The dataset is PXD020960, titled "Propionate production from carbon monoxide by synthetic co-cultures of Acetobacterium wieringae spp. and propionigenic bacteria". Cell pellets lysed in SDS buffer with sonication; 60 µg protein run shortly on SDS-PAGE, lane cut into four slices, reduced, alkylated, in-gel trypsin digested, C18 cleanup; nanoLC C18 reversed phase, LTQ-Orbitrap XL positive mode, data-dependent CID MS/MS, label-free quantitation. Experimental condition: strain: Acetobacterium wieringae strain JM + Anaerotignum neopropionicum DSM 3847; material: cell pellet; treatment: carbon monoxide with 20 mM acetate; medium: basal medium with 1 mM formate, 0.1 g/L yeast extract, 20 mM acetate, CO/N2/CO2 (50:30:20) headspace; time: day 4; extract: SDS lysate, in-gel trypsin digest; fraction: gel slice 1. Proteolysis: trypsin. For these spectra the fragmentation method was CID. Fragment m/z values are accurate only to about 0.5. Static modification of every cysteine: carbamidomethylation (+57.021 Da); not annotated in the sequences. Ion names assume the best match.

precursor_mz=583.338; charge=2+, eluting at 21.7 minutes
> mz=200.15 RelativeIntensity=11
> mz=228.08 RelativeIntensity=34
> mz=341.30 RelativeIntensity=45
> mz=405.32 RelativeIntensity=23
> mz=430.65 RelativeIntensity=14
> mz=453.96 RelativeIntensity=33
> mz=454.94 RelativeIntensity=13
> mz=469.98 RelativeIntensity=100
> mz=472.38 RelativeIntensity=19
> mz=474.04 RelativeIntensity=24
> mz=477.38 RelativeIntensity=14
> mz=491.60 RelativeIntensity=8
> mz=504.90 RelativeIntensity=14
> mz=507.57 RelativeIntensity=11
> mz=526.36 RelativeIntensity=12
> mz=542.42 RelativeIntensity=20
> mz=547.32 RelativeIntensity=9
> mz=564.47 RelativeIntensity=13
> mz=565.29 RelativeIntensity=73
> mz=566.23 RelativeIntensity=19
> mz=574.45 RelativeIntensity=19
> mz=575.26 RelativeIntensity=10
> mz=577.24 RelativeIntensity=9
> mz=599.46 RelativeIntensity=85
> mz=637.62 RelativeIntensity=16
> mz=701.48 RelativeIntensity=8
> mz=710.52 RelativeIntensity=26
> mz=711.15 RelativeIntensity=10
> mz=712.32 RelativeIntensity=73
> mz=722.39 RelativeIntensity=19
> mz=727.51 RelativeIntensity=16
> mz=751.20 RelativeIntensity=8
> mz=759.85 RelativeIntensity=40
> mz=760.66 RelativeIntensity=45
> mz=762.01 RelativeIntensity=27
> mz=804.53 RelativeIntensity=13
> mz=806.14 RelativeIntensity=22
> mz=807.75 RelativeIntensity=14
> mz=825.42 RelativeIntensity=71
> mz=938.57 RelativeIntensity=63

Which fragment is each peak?
m/z 405.32: y5
m/z 542.42: y6 +H
m/z 599.46: y7 +G
m/z 712.32: y8 +L
m/z 825.42: y9 +I
m/z 938.57: y10 +L
m/z 469.98: y10++
m/z 526.36: y11++ +I
m/z 228.08: b2 +NI
m/z 341.30: b3 +L
m/z 200.15: a2
m/z 574.45: precursor-H2O++

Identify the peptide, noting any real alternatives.
NILILGHGGSGK
Probability: 0.99
Runners-up: n/a